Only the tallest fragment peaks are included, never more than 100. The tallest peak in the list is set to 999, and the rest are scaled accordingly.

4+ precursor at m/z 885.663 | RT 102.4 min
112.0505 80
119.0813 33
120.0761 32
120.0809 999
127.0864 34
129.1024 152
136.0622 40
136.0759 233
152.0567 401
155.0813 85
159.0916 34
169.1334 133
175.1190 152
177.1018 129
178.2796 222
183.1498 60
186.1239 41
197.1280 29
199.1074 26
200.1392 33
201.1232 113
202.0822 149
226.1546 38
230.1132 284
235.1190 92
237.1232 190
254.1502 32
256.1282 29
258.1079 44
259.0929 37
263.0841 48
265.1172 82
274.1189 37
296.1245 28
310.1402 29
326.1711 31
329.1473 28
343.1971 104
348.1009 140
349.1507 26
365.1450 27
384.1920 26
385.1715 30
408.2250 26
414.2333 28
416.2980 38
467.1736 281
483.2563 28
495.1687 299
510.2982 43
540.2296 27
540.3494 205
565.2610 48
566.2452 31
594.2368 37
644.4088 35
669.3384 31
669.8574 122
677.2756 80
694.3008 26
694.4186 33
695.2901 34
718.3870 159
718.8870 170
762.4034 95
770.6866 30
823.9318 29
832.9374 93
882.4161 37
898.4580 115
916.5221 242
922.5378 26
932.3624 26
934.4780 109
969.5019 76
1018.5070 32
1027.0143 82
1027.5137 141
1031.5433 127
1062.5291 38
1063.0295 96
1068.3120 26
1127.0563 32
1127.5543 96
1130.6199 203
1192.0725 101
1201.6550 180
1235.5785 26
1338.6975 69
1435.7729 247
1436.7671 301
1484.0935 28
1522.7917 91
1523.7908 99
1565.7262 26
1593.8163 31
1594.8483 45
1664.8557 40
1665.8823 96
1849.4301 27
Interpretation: C(pyrocam)FGFVTYSNVEEADAAMAASPHAVDGNTVELKR (0.70); another sequence or form (0.30)
Observed mass: 3538.623 Da
Peak annotations: imm(F) = 120.0809, imm(Y) = 136.0759, y1 = 175.1190, y3-NH3 2+ = 200.1392, int. VT = 201.1232, int. SN = 202.0822, int. AAS = 230.1132, int. PH = 235.1190, int. TY-CO = 237.1232, int. ASP = 256.1282, int. ADA = 258.1079, int. EE = 259.0929, a2 = 263.0841, int. TY = 265.1172, int. ADAA = 329.1473, b3 = 348.1009, int. YSN = 365.1450, y3 = 416.2980, a4 = 467.1736, b4 = 495.1687, a5 = 566.2452, b5 = 594.2368, y5 = 644.4088, y12 2+ = 669.8574, b6-H2O = 677.2756, b6 = 695.2901, y13 2+ = 718.3870, y13 2+ isotope = 718.8870, y16-H2O 2+ = 823.9318, y16 2+ = 832.9374, y17 2+ = 898.4580, y8 = 916.5221, y19 2+ = 969.5019, y20-NH3 2+ = 1018.5070, y20 2+ = 1027.0143, y20 2+ isotope = 1027.5137, y9 = 1031.5433, y21 2+ = 1062.5291, y21 2+ isotope = 1063.0295, y22 2+ = 1127.0563, y10 = 1130.6199, y11 = 1201.6550, y12 = 1338.6975, y13 = 1435.7729, y13 isotope = 1436.7671, y14 = 1522.7917, y14 isotope = 1523.7908, y15 = 1593.8163, y16 = 1664.8557

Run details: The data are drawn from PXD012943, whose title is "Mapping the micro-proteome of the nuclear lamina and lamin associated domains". The specimen is from Mus musculus. Digestion protease: trypsin. Mass spectrometer LTQ Orbitrap, fragmentation HCD.